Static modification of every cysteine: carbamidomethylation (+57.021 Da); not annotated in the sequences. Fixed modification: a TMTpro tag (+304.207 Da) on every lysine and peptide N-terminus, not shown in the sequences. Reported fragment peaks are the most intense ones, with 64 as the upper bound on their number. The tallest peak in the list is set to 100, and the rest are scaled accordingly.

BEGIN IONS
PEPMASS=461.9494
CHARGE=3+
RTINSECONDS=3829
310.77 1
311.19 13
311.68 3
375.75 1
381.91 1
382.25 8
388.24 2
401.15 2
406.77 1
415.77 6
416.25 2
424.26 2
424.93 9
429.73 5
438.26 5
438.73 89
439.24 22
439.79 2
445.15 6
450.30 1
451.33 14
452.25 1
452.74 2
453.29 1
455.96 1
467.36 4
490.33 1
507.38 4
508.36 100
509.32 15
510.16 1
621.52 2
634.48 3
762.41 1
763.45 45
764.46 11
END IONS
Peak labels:
y1 +K	451.33
y2 +G	508.36
y3(2+) +I	311.19
b3 +TLD	634.48
b4 +E	763.45
b4(2+)	382.25
b5(2+) +I	438.73
b6(2+) +G	467.36
b5-H2O(2+)	429.73
y1 isotope	452.25
y2 isotope	509.32
b4 isotope	764.46
Proposed peptide: TLDEIGK
ID confidence: very high
Modifications: only the fixed ones; Explained intensity: 79%; From protein: RNA polymerase sigma factor SigA (sigA, A0A291QGY4); Residues whose order the peaks leave open: T1-D3

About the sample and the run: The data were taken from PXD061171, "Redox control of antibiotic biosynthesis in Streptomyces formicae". Species sampled: Streptomyces formicae. The sample: material: whole-cell biomass; medium: SFM agar; time: 5 days growth. Proteolysis was carried out with trypsin. The peptide ions were fragmented by CID; the mass spectrometer was Orbitrap Eclipse. Fragment tolerance: 0.5 m/z.